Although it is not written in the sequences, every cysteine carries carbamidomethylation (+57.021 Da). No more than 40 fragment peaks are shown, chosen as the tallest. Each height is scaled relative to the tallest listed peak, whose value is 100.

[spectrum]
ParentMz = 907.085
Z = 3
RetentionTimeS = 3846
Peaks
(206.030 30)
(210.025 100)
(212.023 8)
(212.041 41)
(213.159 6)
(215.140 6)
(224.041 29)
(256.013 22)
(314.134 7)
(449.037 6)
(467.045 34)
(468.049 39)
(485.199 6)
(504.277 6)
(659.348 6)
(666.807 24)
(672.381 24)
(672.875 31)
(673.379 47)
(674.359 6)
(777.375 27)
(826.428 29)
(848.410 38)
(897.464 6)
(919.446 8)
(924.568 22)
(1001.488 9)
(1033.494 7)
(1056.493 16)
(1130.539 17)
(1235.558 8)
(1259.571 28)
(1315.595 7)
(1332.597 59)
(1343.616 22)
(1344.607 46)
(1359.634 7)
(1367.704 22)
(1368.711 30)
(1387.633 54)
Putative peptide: TTEPERTSVEEQPSDNAASADSLER
How sure: 90%
Close rivals: none found
Modified residues: none | Formula: C108H175N33O49 | Explained intensity: 32% | Cleavages seen: 10 of 24 | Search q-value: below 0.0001 | Protein match: MotD (motD, G3XD90) | Taxon: Pseudomonas aeruginosa | Precursor neutral mass: 2718.233 Da
Fragment annotation: y4 (504.28) | y7 (777.38) | y8 (848.41) | y9 (919.45) | y10 (1033.49) | y12 (1235.56) | y13 (1332.60) | y13^2+ (666.81) | b9 (1001.49) | b10 (1130.54) | b11 (1259.57) | b12 (1387.63) | b3-18 (314.13) | a12 (1359.63) | int PSDNA (485.20)

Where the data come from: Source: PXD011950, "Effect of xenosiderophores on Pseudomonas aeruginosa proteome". Sample: Pseudomonas aeruginosa PAO1. The study asks how Pseudomonas aeruginosa changes its proteome when it senses siderophores made by other microbes (xenosiderophores). PAO1 was grown under iron starvation with or without different xenosiderophores, and cell lysates were analysed by shotgun proteomics in biological triplicates. The sample: strain: PAO1; material: cell lysate; medium: iron-starvation medium. Protease used: trypsin. Which instrument? Q Exactive.